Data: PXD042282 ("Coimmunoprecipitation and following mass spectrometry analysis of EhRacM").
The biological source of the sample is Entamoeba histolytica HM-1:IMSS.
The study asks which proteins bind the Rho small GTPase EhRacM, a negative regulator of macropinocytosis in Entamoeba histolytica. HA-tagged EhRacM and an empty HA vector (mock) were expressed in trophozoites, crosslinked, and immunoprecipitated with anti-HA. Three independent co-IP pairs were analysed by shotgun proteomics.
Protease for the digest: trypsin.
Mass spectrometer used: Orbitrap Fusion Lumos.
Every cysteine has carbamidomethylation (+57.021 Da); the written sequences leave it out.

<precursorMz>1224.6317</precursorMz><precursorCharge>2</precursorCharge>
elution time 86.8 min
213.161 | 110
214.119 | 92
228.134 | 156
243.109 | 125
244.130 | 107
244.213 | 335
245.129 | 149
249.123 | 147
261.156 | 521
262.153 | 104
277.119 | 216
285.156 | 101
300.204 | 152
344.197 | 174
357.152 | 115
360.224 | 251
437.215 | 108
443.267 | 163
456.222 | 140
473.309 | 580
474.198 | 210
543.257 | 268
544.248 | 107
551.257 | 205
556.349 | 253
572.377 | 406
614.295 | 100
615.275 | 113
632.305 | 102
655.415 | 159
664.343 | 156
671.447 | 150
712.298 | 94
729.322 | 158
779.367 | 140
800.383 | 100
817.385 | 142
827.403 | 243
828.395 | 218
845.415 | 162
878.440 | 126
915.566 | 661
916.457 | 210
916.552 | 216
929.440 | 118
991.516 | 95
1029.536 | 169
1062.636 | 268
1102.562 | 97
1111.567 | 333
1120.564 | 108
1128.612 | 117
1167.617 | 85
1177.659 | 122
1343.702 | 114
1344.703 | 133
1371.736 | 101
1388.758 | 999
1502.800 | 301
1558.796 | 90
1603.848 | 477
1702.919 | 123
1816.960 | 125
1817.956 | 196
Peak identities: y2 +NK at 261.16, y3 +V at 360.22, y4 +L at 473.31, y5 +V at 572.38, y6 +V at 671.45, y8 +PF at 915.57, y9 +F at 1062.64, y10 +D at 1177.66, y12 +PN at 1388.76, y13 +N at 1502.80, y14 +T at 1603.85, y15 +V at 1702.92, y16 +N at 1816.96, b2 +EF at 277.12, b6 at 632.31, b8 +NV at 845.42, y2-NH3 at 244.13, y12-NH3 at 1371.74, b5-H2O at 543.26, b6-H2O at 614.30, b6-NH3 at 615.28, b7-NH3 at 729.32, b8-H2O at 827.40, b8-NH3 at 828.40, b9-NH3 at 929.44, a2 at 249.12, int. VL at 213.16, int. NV at 214.12, int. LN at 228.13, int. NGA at 243.11, int. FP at 245.13, int. LNG at 285.16, int. PFV at 344.20, int. NGAN at 357.15, int. PFVV at 443.27, int. PNDF at 474.20, int. PFVVL at 556.35, int. PFVVLV at 655.42, y16 M+1 at 1817.96
ID: EFLNGANVTNPNDFPFVVLVNK
Estimated probability: 99%
PTMs: none | Chemical formula: C113H170N28O33 | Theoretical neutral mass: 2447.2485 Da | Error: +0.1 ppm | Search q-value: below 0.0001 | Organism: Entamoeba histolytica | Order not shown by the fragments: E1-F2, L3-A6, P11-N12, P15-F16, N21-K22